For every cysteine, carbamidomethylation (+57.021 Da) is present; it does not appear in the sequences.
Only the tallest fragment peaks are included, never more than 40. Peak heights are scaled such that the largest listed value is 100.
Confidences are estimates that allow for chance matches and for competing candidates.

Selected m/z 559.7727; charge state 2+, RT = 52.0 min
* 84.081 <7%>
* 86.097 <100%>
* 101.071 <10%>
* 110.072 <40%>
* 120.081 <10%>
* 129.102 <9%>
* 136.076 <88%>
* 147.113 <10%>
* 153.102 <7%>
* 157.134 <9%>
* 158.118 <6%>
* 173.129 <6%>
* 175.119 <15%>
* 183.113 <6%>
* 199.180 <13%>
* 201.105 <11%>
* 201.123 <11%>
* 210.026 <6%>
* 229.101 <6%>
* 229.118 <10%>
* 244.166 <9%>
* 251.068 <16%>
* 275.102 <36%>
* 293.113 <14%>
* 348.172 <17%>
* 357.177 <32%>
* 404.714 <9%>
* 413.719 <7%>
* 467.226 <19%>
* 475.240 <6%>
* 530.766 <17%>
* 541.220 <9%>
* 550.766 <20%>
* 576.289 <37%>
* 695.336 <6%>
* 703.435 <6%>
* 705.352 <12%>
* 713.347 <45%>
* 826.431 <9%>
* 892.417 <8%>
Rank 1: [+42.0106]-SYLHTNWR
Match probability: 99%
Mods: acetylation on the N-terminus | Monoisotopic mass: 1117.5305 Da | Mass error: +0.3 ppm | Intensity explained: 68% | Cleavages seen: 5 of 7 | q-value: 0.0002 | Source protein: Tetratricopeptide repeat protein 38 (PLOB_00037230, A0ABN8S7Y0) | Residues: 2-9
Fragment ions: [(175.12, "y1 +R"), (475.24, "y3 +NW"), (576.29, "y4 +T"), (713.35, "y5 +H"), (357.18, "y5^2"), (826.43, "y6 +L"), (413.72, "y6^2"), (293.11, "b2 +[+42.0106]-SY"), (695.34, "y5-H2O"), (348.17, "y5-H2O^2"), (404.71, "y6-H2O^2"), (275.10, "b2-H2O"), (550.77, "prec-H2O^2"), (86.10, "immonium L/I"), (110.07, "immonium H"), (136.08, "immonium Y")]

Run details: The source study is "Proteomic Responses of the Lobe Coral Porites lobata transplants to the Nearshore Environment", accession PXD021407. This one is from Porites lobata. Sample details: material: coral fragment; extract: host S9 post-mitochondrial protein fraction, tryptic digest. Digested with trypsin. Data were collected with HCD fragmentation on Q Exactive.